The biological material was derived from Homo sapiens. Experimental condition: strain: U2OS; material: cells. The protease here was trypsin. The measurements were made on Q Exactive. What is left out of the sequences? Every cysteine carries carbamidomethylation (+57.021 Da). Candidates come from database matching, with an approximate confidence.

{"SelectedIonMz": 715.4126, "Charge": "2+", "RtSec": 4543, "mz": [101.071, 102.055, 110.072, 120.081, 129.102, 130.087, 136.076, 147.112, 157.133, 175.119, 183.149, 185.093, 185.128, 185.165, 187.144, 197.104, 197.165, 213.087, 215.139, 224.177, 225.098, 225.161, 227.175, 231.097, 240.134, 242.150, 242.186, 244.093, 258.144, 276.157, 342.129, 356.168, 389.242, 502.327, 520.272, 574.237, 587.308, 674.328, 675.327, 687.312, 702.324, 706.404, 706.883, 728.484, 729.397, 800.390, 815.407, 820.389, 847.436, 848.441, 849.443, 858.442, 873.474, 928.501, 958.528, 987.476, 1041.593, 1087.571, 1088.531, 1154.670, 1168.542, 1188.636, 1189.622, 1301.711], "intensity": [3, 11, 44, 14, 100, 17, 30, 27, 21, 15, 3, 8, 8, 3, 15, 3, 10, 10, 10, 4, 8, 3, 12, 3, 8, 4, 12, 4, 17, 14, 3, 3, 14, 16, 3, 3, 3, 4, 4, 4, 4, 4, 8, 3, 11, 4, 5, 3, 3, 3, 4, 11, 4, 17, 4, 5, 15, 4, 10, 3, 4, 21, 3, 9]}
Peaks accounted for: 102.055 E immonium | 129.102 y1-H2O | 130.087 y1-NH3 | 147.112 y1 | 224.177 b2-H2O | 225.161 b2-NH3 | 242.186 b2 | 258.144 y2-H2O | 276.157 y2 | 389.242 y3 | 502.327 y4 | 587.308 b5 | 702.324 b6 | 706.404 parent-H2O++ | 728.484 y6 | 815.407 b7 | 928.501 b8 | 958.528 y8 | 1041.593 b9 | 1087.571 y9 | 1154.670 b10 | 1188.636 y10 | 1301.711 y11
What it could be: {"KLTEDDLILLEK": "99%"}
Modified residues: none
Mass error: +2.2 ppm
Share of listed intensity explained: 49%
From protein: Phospholipase A-2-activating protein (PLAA, Q9Y263)
Protein positions: 567-578
Protein's organism: Homo sapiens
Measured neutral mass: 1428.811 Da
Residues the ladder does not order: none